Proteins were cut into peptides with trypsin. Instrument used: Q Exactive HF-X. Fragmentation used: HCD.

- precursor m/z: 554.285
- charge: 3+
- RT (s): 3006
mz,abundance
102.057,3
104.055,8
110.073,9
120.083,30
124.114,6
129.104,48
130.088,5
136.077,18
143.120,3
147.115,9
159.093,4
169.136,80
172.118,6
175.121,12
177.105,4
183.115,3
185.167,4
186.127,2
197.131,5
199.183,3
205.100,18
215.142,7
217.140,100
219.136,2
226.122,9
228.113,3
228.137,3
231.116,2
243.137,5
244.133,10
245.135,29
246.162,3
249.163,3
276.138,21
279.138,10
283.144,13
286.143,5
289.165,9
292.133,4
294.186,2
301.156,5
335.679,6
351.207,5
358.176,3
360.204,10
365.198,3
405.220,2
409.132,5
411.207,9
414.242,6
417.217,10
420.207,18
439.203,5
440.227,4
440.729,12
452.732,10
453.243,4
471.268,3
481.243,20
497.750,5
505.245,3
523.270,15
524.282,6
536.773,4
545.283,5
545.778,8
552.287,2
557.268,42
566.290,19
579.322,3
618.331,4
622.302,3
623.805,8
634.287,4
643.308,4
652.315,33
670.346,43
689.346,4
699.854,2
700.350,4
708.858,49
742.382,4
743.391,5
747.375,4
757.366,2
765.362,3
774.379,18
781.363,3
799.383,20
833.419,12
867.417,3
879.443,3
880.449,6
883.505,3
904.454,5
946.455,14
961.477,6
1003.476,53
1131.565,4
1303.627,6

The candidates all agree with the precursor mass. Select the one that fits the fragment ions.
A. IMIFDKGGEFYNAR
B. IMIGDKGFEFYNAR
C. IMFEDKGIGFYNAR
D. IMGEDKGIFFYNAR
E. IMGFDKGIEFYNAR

Option: B; peptide: IMIGDKGFEFYNAR. b and y ions matched in the spectrum: 9 for A, 14 for B, 6 for C, 6 for D and 7 for E.

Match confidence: 0.99
Peaks accounted for:
y1 +R	175.121
y2 +A	246.162
y3 +N	360.204
y4 +Y	523.270
y5 +F	670.346
y6 +E	799.383
y7 +F	946.455
y8 +G	1003.476
y9 +K	1131.565
y9^2+	566.290
y10^2+ +D	623.805
y11 +G	1303.627
y11^2+	652.315
y12^2+ +I	708.858
y13^2+ +M	774.379
b2 +IM	245.135
y11-H2O^2+	643.308
y12-H2O^2+	699.854
y12-NH3^2+	700.350
a2	217.140
int(GF-CO)	177.105
int(KG)	186.127
int(GF)	205.100
int(DK)	244.133
int(IGD)	286.143
int(GDK)	301.156
int(GDKG)	358.176
int(IGDK)	414.242
imm(E)	102.057
imm(M)	104.055
imm(F)	120.083
imm(Y)	136.077